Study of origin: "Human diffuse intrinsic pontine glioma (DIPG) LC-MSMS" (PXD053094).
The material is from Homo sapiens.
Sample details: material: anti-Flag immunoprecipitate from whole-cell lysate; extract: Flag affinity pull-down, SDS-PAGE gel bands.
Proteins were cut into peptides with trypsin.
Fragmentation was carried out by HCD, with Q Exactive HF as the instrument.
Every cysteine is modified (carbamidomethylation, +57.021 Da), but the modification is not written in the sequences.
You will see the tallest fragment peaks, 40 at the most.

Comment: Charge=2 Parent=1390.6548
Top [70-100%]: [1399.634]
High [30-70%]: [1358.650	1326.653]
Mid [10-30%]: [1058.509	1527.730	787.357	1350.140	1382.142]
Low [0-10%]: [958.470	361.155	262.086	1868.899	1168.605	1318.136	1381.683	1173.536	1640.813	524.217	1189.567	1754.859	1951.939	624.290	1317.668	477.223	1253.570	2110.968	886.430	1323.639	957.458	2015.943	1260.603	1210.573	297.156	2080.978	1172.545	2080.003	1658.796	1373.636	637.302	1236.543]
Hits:
#1 NKDVNVTEDFSFSEPLPNTTNQQR, 60%
Fragment assignments: 958.470 (y8), 1168.605 (y10), 2110.968 (y18), 1260.603 (y22-H2O²⁺), 2015.943 (b18-H2O), 1382.142 (precursor-NH3²⁺)